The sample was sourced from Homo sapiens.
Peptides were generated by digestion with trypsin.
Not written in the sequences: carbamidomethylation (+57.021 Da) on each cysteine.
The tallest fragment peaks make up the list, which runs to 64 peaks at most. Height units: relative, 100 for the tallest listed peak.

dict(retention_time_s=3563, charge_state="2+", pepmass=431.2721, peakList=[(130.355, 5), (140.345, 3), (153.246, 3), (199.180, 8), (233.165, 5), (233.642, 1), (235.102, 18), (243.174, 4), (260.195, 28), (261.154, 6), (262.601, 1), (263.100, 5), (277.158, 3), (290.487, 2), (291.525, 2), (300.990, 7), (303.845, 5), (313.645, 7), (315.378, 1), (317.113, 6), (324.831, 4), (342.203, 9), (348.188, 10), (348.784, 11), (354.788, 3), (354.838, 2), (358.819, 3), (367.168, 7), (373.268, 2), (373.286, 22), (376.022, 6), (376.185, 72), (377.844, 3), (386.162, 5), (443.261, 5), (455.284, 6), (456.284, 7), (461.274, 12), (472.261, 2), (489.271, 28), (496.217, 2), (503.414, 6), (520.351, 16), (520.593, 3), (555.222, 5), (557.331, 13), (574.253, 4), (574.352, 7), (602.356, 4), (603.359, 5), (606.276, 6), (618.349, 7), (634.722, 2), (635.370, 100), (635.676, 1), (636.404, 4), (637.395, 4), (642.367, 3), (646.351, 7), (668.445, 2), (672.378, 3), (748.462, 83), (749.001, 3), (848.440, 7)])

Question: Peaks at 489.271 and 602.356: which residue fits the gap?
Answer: The distance between the peaks is 113.085, which fits the residue mass of leucine or isoleucine (L/I), 113.084.

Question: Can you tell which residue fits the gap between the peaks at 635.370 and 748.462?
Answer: The peaks are 113.092 apart, matching leucine or isoleucine (L/I) with residue mass 113.084.

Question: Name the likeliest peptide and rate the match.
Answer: LLDFILK (0.98)

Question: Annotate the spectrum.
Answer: a2+ (199.180); y2+ (260.195); b3+ (342.203); y3+ (373.286); int LDF (376.185); a4+ (461.274); b4+ (489.271); y4+ (520.351); b5+ (602.356); y5-NH3+ (618.349); y5+ (635.370); y6+ (748.462)

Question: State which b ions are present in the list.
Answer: b3, b4 and b5.

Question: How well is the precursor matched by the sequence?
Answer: The theoretical m/z is 431.2758, which gives an error of -8.7 ppm.